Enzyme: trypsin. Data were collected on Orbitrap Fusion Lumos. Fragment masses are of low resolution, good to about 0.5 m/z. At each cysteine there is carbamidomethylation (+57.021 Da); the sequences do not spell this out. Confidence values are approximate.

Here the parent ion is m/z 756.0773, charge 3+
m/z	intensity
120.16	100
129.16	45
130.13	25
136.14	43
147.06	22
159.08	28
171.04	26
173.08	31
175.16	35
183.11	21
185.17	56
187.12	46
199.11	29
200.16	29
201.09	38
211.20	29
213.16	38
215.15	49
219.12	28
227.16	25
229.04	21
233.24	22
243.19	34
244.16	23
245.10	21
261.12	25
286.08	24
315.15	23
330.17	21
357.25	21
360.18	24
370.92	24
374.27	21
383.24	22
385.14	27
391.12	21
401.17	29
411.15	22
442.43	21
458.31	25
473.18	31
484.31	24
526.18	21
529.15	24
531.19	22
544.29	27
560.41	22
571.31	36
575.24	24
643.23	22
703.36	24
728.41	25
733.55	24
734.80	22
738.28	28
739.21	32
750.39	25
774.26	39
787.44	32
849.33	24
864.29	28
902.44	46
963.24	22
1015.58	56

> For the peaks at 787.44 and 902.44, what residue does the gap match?
Delta = 115.00; match: aspartate (D) (residue mass 115.03).

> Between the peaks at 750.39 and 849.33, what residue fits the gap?
Gap: 98.94 | Match: valine (V) | Residue mass: 99.07

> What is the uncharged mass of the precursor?
By the relation M = (m/z − 1.00728) × 3, M is 2265.210 Da.

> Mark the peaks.
| m/z | ion |
|---|---|
| 175.16 | y1 +R |
| 401.17 | y3 +LL |
| 201.09 | y3 2+ |
| 458.31 | y4 +G |
| 571.31 | y5 +I |
| 787.44 | y7 +TD |
| 902.44 | y8 +D |
| 1015.58 | y9 +L |
| 213.16 | b2 +LV |
| 360.18 | b3 +M(ox) |
| 473.18 | b4 +L |
| 750.39 | b6 +YN |
| 849.33 | b7 +V |
| 383.24 | y3-H2O |
| 185.17 | a2 |
| 136.14 | immonium Y |

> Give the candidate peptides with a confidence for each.
LVM(ox)LYNVMATVLDTDIGLLR
P(correct): 99%

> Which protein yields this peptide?
Uncharacterized protein (SPN3US_0176, G5DER9), residues 64 to 83.